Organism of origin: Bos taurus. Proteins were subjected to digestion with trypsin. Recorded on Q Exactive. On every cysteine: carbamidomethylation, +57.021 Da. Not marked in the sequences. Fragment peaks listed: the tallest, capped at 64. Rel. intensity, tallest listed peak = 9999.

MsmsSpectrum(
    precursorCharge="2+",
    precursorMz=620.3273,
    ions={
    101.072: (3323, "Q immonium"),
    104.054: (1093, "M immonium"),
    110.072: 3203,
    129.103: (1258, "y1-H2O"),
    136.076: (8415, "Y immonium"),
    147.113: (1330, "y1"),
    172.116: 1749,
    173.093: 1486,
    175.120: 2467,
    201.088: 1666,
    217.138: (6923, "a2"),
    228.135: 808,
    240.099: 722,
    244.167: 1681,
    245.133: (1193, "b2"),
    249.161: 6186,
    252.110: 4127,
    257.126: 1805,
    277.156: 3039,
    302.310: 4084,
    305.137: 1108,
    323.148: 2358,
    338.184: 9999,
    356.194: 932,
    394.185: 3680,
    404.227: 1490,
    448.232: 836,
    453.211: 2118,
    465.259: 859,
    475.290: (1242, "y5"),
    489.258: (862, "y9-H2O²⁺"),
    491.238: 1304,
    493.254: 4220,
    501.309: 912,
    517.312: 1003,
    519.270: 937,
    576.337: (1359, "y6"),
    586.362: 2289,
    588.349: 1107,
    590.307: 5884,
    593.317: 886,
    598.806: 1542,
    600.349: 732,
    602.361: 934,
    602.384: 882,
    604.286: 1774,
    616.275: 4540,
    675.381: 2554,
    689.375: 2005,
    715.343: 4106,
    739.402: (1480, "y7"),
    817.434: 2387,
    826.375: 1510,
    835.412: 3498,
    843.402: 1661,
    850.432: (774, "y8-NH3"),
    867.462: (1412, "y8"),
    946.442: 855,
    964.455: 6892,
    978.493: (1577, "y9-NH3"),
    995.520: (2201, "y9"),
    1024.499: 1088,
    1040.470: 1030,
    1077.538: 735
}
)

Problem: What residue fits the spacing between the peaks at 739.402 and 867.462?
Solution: Taking the difference yields 128.060, in agreement with glutamine (Q), residue mass 128.059.

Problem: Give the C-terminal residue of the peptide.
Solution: That is lysine (K).

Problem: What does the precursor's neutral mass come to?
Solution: Using (m/z − 1.00728) × 2, the mass is 1238.640 Da.

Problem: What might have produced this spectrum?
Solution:
1) MIQQYTGSALK, probability 99%

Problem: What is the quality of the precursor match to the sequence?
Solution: The theoretical value, m/z 620.3237, yields a relative error of +5.8 ppm.

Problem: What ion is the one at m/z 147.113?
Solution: The ion at m/z 147.113 is y1, corresponding to the last residue (K), charge 1+.

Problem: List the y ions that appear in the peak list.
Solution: y1, y5, y6, y7, y8 and y9.

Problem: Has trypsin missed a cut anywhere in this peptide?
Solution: Zero.